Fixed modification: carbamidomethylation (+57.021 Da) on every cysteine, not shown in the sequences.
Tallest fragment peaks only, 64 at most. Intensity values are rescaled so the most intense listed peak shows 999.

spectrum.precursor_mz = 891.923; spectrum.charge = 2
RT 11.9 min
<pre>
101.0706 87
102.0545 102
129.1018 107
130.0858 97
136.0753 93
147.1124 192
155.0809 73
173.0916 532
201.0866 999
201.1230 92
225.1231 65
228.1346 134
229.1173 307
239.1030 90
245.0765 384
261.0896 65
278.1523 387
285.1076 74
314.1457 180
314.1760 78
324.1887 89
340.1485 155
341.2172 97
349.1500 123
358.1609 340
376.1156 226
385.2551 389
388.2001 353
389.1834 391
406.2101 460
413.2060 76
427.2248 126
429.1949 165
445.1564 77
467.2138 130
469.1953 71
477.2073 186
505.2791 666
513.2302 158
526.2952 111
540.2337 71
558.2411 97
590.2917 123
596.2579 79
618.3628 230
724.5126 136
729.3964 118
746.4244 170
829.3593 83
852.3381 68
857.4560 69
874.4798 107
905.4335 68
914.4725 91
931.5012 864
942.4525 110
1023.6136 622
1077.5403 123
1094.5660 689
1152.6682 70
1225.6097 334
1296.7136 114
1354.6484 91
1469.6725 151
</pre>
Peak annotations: {"y1+ +K": 147.1124, "y2+ +M": 278.1523, "y3+ +Q": 406.2101, "y4+ +V": 505.2791, "y5+ +I": 618.3628, "y6+ +Q": 746.4244, "y7+ +Q": 874.4798, "y8+ +G": 931.5012, "y9+ +Y": 1094.5660, "y10+ +M": 1225.6097, "y11+ +E": 1354.6484, "y12+ +D": 1469.6725, "b2+ +AE": 201.0866, "b4+ +LD": 429.1949, "b5+ +E": 558.2411, "b7+ +MY": 852.3381, "y1-H2O+": 129.1018, "y1-NH3+": 130.0858, "y3-H2O+": 388.2001, "y3-NH3+": 389.1834, "y6-NH3+": 729.3964, "y7-NH3+": 857.4560, "y8-NH3+": 914.4725, "y9-NH3+": 1077.5403, "b5-H2O+": 540.2337, "a2+": 173.0916, "LD-CO internal": 201.1230, "VQ internal": 228.1346, "LD internal": 229.1173, "DE internal": 245.0765, "EM internal": 261.0896, "GQQ internal": 314.1457, "ELD-H2O internal": 340.1485, "QIV internal": 341.2172, "YGQ internal": 349.1500, "ELD internal": 358.1609, "DEM internal": 376.1156, "YGQQ internal": 477.2073, "imm Q": 101.0706, "imm E": 102.0545, "imm Y": 136.0753}
Suggested sequence: AELDEMYGQQIVQMK (99%)
Elemental formula: C76H123N19O26S2
Theoretical neutral mass: 1781.8328 Da

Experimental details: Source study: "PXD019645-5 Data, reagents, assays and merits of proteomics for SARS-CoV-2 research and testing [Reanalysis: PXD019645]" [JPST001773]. Protease for the digest: trypsin. Run on Orbitrap Fusion Lumos.